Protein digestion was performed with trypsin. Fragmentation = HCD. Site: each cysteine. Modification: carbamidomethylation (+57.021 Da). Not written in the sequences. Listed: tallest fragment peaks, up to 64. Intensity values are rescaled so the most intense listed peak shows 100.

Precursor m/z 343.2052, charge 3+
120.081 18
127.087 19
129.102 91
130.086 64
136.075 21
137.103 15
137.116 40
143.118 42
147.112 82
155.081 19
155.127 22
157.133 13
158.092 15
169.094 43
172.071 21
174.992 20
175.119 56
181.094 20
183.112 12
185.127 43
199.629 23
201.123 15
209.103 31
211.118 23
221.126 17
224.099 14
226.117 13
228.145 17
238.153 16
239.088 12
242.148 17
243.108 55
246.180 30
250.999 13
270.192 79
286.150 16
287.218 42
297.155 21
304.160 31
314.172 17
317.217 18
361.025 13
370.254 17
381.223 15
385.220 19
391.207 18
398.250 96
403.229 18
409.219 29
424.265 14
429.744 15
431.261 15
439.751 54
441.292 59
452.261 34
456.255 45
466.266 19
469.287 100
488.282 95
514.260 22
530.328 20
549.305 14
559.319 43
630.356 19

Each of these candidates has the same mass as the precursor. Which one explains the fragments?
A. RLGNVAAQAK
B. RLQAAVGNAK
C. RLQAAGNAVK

Choose C, RLQAAGNAVK. Matched b and y ions per candidate: 3 for A, 8 for B and 11 for C.

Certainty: 0.99
Peak annotations:
147.112 y1
246.180 y2
317.217 y3
431.261 y4
488.282 y5
559.319 y6
630.356 y7
270.192 b2
398.250 b3
199.629 b3++
469.287 b4
129.102 y1-H2O
130.086 y1-NH3
127.087 b2-NH3++
381.223 b3-NH3
452.261 b4-NH3
370.254 a3
441.292 a4
243.108 AGN internal